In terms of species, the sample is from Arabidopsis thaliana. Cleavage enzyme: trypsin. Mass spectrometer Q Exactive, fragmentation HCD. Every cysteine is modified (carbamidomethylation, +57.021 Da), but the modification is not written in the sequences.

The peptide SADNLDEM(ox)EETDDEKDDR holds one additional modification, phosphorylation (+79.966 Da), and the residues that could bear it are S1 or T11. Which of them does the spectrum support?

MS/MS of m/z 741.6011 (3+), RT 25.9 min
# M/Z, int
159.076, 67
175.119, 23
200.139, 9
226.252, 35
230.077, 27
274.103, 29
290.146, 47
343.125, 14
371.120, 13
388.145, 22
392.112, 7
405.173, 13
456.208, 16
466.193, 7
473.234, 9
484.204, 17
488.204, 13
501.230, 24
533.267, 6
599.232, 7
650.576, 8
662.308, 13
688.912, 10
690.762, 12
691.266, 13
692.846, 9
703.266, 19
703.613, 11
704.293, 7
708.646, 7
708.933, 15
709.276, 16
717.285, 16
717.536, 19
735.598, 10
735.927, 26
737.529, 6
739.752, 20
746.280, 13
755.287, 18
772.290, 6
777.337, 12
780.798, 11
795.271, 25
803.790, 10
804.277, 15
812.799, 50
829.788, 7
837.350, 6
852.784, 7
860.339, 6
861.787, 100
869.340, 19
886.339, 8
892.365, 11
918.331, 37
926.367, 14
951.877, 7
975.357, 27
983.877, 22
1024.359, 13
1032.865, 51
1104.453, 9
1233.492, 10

It is T11, and not S1, that fits b2 at 159.076, y13^2+ at 861.787 and y16^2+ at 1032.865. Position of the modification: T11. Written out: SADNLDEM(ox)EET(ph)DDEKDDR.

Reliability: very high
Ion assignments: {"175.119": "y1", "290.146": "y2", "405.173": "y3", "533.267": "y4", "662.308": "y5", "777.337": "y6", "892.365": "y7", "739.752": "y11^2+", "804.277": "y12^2+", "861.787": "y13^2+", "918.331": "y14^2+", "975.357": "y15^2+", "1032.865": "y16^2+", "688.912": "y16^3+", "159.076": "b2", "274.103": "b3", "388.145": "b4", "501.230": "b5", "488.204": "y8-H3PO4^2+", "1104.453": "y9-H3PO4", "1233.492": "y10-H3PO4", "690.762": "y11-H3PO4^2+", "755.287": "y12-H3PO4^2+", "795.271": "y12-H2O^2+", "812.799": "y13-H3PO4^2+", "829.788": "y13-CH4SO^2+", "852.784": "y13-H2O^2+", "869.340": "y14-H3PO4^2+", "926.367": "y15-H3PO4^2+", "983.877": "y16-H3PO4^2+", "1024.359": "y16-NH3^2+", "371.120": "b4-NH3", "484.204": "b5-NH3", "599.232": "b6-NH3", "473.234": "a5", "735.598": "prec-H2O^3+", "735.927": "prec-NH3^3+", "230.077": "DN internal", "392.112": "DEM(ox) internal", "691.266": "y11-H3PO4^2+ M+1"}